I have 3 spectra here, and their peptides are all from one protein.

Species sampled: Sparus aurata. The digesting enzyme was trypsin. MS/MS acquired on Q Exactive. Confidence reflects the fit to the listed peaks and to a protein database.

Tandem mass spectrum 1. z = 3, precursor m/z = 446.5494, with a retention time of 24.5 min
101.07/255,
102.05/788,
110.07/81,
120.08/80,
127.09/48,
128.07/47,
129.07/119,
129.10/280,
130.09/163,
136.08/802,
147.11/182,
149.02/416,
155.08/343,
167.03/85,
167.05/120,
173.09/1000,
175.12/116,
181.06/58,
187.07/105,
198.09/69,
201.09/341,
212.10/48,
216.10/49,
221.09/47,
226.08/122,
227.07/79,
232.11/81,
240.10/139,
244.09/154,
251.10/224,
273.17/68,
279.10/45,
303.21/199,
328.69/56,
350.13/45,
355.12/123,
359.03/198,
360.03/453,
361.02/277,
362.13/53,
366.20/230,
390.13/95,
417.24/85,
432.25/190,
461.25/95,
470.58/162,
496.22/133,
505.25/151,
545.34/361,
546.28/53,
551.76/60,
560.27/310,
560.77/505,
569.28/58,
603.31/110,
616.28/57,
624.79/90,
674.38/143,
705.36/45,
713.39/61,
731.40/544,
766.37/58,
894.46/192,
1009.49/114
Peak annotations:
ion	m/z
y1	147.11
y2	303.21
y3	432.25
y4	545.34
y4++	273.17
y5	674.38
y6	731.40
y6++	366.20
y7	894.46
y8	1009.49
y8++	505.25
y9++	569.28
b2	201.09
y1-H2O	129.10
y1-NH3	130.09
y5-H2O++	328.69
y6-H2O	713.39
y9-H2O++	560.27
y9-NH3++	560.77
y10-H2O++	624.79
a2	173.09
int. GE	187.07
int. QD-CO	216.10
int. YG	221.09
int. QD	244.09
int. DY-CO	251.10
int. DY	279.10
int. YGE	350.13
Imm-Q	101.07
Imm-E	102.05
Imm-Y	136.08
Peptide candidates:
* AEQDYGELERK	firm

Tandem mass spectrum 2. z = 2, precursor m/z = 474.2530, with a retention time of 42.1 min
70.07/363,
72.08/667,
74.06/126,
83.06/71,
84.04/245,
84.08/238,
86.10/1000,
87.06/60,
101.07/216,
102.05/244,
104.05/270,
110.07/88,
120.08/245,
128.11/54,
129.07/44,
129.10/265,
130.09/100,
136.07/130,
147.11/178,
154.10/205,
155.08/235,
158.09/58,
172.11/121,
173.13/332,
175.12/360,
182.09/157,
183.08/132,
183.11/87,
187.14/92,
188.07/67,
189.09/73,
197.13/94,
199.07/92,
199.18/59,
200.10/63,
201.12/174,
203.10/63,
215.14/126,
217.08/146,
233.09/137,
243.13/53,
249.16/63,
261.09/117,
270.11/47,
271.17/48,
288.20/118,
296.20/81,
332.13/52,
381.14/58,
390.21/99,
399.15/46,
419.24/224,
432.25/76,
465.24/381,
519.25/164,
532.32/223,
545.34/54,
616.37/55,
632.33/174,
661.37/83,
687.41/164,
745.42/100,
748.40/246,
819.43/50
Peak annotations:
ion	m/z
y1	175.12
y2	288.20
y3	419.24
y4	532.32
y5	661.37
y6	748.40
y7	819.43
b2	200.10
y1-NH3	158.09
y2-NH3	271.17
b2-H2O	182.09
b2-NH3	183.08
b3-NH3	270.11
b4-NH3	399.15
a1	101.07
a2	172.11
prec-H2O++	465.24
Imm-E-H2O	84.04
Imm-L/I	86.10
Imm-E	102.05
Imm-M	104.05
Peptide candidates:
* QASELMIR	firm

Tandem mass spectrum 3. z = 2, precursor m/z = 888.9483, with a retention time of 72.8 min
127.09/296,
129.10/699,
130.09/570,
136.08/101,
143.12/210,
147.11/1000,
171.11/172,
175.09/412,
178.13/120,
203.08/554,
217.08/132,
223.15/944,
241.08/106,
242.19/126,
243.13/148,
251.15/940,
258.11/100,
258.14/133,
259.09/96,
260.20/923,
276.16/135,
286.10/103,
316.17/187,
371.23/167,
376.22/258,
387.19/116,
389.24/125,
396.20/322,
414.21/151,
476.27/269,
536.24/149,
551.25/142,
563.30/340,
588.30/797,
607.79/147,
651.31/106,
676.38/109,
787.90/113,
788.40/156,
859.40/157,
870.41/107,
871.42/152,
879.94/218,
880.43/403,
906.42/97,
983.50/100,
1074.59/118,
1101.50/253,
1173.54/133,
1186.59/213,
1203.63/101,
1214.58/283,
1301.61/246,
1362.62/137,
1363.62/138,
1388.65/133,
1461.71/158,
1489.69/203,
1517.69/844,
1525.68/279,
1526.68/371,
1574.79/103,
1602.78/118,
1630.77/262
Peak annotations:
ion	m/z
y1	147.11
y2	260.20
y3	389.24
y4	476.27
y5	563.30
y6	676.38
y9	1074.59
y10	1203.63
y12	1461.71
y13	1574.79
y13++	787.90
b2	203.08
b3	316.17
b7	859.40
b9	1101.50
b9++	551.25
b10	1214.58
b10++	607.79
b11	1301.61
b11++	651.31
b12	1388.65
b13	1517.69
b14	1630.77
y1-H2O	129.10
y1-NH3	130.09
y2-H2O	242.19
y3-H2O	371.23
a2	175.09
a10	1186.59
a13	1489.69
a14	1602.78
prec-H2O++	879.94
prec-NH3++	880.43
int. SE	217.08
int. EE-H2O	241.08
int. LE	243.13
int. EE	259.09
y13++ isotope	788.40
Peptide candidates:
* AMLEEERQNLSSELK	good

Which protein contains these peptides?
Myosin-10-like (myh14, A0A671X9Y8).